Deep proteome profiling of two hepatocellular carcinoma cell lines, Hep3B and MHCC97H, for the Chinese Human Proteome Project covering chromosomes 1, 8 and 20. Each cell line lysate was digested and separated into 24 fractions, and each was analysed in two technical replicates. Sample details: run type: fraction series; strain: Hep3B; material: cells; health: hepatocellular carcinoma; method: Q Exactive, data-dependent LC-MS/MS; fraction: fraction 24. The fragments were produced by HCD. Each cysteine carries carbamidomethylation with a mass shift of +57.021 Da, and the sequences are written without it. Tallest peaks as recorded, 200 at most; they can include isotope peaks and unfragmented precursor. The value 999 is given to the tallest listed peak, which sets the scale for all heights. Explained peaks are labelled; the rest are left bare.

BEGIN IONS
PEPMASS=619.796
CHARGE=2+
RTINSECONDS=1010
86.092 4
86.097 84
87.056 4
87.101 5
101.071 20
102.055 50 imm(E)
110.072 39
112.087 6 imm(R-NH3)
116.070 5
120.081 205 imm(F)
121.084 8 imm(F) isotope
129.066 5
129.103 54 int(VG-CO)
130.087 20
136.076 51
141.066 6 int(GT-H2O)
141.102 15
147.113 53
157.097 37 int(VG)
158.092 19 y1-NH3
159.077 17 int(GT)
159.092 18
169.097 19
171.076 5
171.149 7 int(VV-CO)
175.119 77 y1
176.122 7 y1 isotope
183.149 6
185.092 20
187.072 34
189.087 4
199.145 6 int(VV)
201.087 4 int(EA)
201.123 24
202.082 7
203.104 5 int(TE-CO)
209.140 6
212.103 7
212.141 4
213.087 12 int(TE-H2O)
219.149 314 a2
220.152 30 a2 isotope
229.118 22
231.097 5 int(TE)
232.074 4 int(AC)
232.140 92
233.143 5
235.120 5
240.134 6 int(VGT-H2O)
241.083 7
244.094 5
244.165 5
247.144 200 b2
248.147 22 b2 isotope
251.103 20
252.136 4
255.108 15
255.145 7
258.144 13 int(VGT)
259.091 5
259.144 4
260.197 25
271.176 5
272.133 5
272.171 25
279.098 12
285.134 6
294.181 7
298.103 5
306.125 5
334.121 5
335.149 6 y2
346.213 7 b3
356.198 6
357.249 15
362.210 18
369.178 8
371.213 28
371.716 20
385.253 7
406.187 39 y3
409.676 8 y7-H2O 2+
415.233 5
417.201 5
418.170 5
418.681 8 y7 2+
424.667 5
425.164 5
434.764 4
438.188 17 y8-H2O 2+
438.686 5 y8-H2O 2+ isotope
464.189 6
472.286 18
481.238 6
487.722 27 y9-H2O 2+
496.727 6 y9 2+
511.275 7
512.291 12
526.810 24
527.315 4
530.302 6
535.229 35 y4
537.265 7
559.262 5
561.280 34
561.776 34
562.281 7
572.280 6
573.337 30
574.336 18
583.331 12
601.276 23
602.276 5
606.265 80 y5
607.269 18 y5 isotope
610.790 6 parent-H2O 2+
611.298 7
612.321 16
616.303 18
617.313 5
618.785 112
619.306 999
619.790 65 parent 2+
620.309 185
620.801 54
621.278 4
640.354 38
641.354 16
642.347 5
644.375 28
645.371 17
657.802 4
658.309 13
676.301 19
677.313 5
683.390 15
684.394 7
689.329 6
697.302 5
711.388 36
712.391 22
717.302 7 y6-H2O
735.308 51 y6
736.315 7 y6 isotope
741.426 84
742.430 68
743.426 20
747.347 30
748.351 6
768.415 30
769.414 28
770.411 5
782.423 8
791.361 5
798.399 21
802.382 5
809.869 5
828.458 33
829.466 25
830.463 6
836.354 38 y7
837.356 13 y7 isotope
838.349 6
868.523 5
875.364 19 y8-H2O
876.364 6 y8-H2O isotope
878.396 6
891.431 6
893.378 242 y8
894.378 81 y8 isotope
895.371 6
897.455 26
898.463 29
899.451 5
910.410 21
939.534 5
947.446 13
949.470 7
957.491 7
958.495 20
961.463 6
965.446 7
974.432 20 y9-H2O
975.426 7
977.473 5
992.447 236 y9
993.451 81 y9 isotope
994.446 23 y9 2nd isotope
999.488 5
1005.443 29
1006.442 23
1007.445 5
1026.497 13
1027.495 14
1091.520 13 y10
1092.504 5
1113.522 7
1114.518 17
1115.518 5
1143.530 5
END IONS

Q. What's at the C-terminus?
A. R, arginine.

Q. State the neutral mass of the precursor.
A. Applying (m/z − 1.00728) × 2 yields 1237.577 Da.

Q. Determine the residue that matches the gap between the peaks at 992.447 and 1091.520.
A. The two peaks differ by 99.073; this matches valine (V), residue mass 99.068.

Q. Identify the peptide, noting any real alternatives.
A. FVVGTEAEACR (confidence 99%)

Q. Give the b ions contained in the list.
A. b2 and b3.